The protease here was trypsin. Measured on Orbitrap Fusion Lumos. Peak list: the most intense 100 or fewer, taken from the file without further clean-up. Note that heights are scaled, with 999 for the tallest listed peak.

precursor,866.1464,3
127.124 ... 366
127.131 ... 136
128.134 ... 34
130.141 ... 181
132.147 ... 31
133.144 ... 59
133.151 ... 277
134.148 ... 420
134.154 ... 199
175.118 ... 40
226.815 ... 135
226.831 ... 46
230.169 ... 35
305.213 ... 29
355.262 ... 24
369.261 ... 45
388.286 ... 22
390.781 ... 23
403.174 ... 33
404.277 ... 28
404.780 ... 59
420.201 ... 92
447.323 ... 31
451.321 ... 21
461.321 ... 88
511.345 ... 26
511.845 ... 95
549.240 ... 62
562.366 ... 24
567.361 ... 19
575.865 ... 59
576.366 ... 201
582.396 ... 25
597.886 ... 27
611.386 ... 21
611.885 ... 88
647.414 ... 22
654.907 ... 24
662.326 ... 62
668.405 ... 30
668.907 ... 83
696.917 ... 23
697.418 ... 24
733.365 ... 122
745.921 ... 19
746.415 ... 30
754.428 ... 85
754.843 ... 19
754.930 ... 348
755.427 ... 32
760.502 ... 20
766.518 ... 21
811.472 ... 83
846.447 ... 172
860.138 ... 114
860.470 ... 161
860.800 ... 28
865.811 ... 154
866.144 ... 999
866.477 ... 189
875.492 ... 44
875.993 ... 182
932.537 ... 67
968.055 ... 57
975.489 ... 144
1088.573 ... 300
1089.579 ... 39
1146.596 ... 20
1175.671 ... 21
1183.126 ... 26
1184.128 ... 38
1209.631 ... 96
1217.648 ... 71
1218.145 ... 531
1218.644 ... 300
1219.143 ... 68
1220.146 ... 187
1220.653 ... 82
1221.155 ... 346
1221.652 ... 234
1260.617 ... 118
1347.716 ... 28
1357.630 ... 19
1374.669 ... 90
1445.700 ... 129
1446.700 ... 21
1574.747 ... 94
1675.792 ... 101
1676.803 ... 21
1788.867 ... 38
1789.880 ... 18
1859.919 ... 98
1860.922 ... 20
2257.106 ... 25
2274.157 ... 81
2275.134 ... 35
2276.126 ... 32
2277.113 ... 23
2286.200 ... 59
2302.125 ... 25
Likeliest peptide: (+304.21)-K(+304.21)ALTEANGDIELAIENMR
Conf.: 99%
Modified residues: a TMTpro tag on the N-terminus and a TMTpro tag on K1
Chemical formula: C99[13C]14H192N26[15N]4O36S
Theoretical neutral mass: 2595.4187 Da
Precursor error: -0.5 ppm
Intensity explained: 66%
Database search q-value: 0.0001
Order taken from the database: N16-M17
Annotated peaks:
y1	175.118
y3	420.201
y4	549.240
y5	662.326
y6	733.365
y7	846.447
y8	975.489
y9	1088.573
y11	1260.617
y12	1374.669
y13	1445.700
y14	1574.747
y15	1675.792
y16	1788.867
y17	1859.919
b1++	369.261
b2++	404.780
b3++	461.321
b4++	511.845
b5++	576.366
b6++	611.885
b7++	668.907
b8++	697.418
b9++	754.930
b10++	811.472
b11++	875.993
b12++	932.537
b13++	968.055
y3-NH3	403.174
y12-NH3	1357.630
b5-H2O++	567.361
b9-H2O++	745.921
b9-NH3++	746.415
p-H2O+++	860.138
p+++	866.144
cleaved tag	305.213
reporter	127.124
reporter	127.131
reporter	128.134
reporter	130.141
reporter	132.147
reporter	133.144
reporter	133.151
reporter	134.148
reporter	134.154
b9++ isotope	755.427
p-H2O+++ isotope	860.470
p-H2O+++ 2nd isotope	860.800
p+++ isotope	866.477
y9 isotope	1089.579
y13 isotope	1446.700
y15 isotope	1676.803
y16 isotope	1789.880
y17 isotope	1860.922